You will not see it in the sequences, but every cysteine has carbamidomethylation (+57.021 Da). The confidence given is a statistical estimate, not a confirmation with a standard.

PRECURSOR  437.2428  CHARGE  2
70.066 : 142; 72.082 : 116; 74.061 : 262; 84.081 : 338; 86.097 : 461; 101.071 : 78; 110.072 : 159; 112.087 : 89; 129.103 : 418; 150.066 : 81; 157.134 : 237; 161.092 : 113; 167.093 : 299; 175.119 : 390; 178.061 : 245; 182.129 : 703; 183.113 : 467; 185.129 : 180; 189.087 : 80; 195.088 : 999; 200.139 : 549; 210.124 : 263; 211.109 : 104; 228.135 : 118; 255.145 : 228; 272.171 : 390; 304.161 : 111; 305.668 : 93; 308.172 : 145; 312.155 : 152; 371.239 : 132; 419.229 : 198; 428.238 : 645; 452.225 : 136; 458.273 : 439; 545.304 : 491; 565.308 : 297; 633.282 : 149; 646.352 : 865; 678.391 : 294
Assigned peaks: 646.35 [y6]; 428.24 [parent-H2O++]; 200.14 [a2]; 545.30 [y5]; 458.27 [y4]; 272.17 [y2]; 175.12 [y1]; 210.12 [b2-H2O]; 74.06 [imm(T)]; 255.15 [y2-NH3]; 312.16 [b3-NH3]; 70.07 [imm(P)]; 371.24 [y3]; 228.14 [b2]; 72.08 [imm(V)]; 161.09 [internal-TS-CO]; 211.11 [b2-NH3]; 112.09 [imm(R-NH3)]; 189.09 [internal-TS]; 101.07 [a1]
ID: QVTSSVPR [secure]
Mods: none | Formula: C36H64N12O13 | Calculated mass: 872.4716 Da | Error: -0.6 ppm | Share of listed intensity explained: 48% | Backbone bonds with an ion: 6 of 7 | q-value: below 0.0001 | Protein match: non-specific serine/threonine protein kinase (FRAAL6867, Q0RAQ0) | Location: 295-302 | Precursor neutral mass: 872.471 Da | Order not shown by the fragments: Q1-V2

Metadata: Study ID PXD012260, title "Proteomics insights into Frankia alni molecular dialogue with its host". Origin (species): Frankia alni ACN14a. Sample details: strain: ACN14a. Enzyme used for proteolysis: trypsin. Tandem mass spectra were obtained on Q Exactive.